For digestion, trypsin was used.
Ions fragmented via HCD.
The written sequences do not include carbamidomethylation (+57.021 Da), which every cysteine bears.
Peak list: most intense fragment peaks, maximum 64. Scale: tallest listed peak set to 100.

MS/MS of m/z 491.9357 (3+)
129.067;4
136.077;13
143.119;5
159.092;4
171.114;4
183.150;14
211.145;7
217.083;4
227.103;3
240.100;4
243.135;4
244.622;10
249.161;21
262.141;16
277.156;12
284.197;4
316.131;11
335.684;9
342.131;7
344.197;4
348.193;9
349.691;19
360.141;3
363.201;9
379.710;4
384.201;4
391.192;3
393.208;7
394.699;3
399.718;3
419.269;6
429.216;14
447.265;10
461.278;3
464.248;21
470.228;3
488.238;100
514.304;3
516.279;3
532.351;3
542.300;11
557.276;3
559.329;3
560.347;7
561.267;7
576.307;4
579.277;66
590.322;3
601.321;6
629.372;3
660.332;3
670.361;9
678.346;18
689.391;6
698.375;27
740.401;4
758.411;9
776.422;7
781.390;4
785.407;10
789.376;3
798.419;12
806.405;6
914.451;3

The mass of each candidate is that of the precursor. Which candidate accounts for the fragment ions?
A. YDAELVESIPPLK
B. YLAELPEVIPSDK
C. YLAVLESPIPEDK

(C)
In terms of matched b and y ions, the counts are 1 for A, 4 for B and 15 for C.

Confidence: firm, 99%
Ion assignments:
136.077	immonium Y
143.119	internal AV-CO
171.114	internal AV
183.150	internal PI-CO
211.145	internal PI
217.083	internal ES
227.103	internal PE
243.135	internal LE
244.622	y4^2+
249.161	a2
262.141	y2
277.156	b2
284.197	internal LAV
342.131	internal PED
348.193	b3
349.691	y6^2+
384.201	y7-H2O^2+
393.208	y7^2+
419.269	a4
447.265	b4
470.228	y4-H2O
488.238	y4
532.351	a5
560.347	b5
590.322	y11-H2O^2+
601.321	y5
689.391	b6
698.375	y6
758.411	b7-H2O
776.422	b7
785.407	y7
914.451	y8